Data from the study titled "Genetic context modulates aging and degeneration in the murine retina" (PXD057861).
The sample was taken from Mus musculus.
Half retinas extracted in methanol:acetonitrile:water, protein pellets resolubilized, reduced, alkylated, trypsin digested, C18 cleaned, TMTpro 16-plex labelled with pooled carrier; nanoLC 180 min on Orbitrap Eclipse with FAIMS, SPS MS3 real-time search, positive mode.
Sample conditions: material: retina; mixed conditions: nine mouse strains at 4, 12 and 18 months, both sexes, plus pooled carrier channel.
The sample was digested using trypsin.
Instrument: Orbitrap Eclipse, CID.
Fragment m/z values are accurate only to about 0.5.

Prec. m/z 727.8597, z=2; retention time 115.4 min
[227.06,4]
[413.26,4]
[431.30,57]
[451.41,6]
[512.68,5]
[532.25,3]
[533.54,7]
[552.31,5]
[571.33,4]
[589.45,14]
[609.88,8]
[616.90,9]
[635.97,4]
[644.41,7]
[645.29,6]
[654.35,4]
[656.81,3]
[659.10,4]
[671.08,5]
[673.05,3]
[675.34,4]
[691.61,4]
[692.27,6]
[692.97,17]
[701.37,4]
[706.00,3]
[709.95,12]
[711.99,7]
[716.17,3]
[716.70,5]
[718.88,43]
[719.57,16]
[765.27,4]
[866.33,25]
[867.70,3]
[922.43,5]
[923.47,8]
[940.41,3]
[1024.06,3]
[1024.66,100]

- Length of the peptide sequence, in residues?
  Length: 10 residues.

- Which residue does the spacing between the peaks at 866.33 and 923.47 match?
  The gap amounts to 57.14; the matching residue is glycine (G) at residue mass 57.02.

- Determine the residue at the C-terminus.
  E (glutamate).

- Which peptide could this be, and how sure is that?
  1. [+304.2071]-DIWFGTPEGE: high, 99%

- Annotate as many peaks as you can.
  y4 431.30; y5 +T 532.25; y6 +G 589.45; y8 +WF 922.43; b2 +[+304.2071]-DI 533.54; b3 +W 719.57; b4 +F 866.33; b5 +G 923.47; b6 +T 1024.66; y4-H2O 413.26; y6-H2O 571.33; b3-H2O 701.37; a3 691.61; parent-H2O^2+ 718.88

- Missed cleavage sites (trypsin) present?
  No, none.

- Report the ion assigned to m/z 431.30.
  That's y4 at m/z 431.30, in other words the last 4 residues (PEGE), charge 1+.

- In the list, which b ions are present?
  b2, b3, b4, b5 and b6.